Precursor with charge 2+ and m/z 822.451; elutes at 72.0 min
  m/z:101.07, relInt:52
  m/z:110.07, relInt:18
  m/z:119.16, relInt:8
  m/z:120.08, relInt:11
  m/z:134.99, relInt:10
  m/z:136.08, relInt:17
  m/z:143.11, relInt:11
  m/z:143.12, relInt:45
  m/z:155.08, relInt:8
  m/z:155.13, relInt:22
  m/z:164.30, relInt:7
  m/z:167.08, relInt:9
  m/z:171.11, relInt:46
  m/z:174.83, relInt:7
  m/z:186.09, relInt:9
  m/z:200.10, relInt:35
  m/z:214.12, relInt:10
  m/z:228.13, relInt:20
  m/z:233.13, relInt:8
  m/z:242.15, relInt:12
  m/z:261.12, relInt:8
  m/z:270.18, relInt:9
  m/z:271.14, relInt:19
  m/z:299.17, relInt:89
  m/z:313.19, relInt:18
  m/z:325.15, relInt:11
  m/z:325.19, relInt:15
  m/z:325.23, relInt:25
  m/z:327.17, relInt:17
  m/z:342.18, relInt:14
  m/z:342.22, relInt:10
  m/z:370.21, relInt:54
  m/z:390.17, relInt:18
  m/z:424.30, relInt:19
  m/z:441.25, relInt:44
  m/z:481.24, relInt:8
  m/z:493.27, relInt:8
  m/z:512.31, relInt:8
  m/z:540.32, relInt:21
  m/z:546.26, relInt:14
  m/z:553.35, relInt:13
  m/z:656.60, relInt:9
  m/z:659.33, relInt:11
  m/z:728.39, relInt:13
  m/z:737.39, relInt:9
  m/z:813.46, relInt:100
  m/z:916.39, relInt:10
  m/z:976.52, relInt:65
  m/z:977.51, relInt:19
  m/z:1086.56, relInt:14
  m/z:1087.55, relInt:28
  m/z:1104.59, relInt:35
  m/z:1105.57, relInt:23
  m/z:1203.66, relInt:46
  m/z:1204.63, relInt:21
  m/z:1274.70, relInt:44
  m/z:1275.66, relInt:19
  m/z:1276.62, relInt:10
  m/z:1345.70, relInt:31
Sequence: AVQAAVQYPYEVGIK(+8) - confident
PTMs: a heavy SILAC label on K15
Molecular formula: C70[13C]6H118N16[15N]2O22
Calculated monoisotopic mass: 1642.8810 Da
Bonds covered: 11 of 14
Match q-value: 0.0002
Protein match: Peroxisomal bifunctional enzyme (EHHADH, Q08426)
Taxon: Homo sapiens
Order not fixed by the main ion series: A1-V2, P9-Y10, G13-I14
Labelled peaks:
  813.46 y7
  299.17 b3
  976.52 y8
  370.21 b4
  101.07 immonium Q
  1203.66 y10
  171.11 b2
  143.12 a2
  1274.70 y11
  441.25 b5
  200.10 QA internal
  1104.59 y9
  1087.55 y9-NH3
  325.23 y3
  155.13 y1
  540.32 b6
  228.13 VQ internal
  424.30 y4
  271.14 QAA internal
  390.17 PYE internal
  136.08 immonium Y
  546.26 PYEVG internal
  728.39 y13-H2O^2
  553.35 y5
  242.15 AAV internal
  342.22 a4
  737.39 y13^2
  270.18 VGI internal
  261.12 YP internal
  233.13 YP-CO internal

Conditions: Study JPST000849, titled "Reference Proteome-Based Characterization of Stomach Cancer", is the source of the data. The material is from Homo sapiens. Sample conditions: strain: SNU-16; material: cells; health: stomach cancer; fraction: fraction 6. Proteolysis: trypsin. The spectra come from Q Exactive, and fragmentation was by HCD.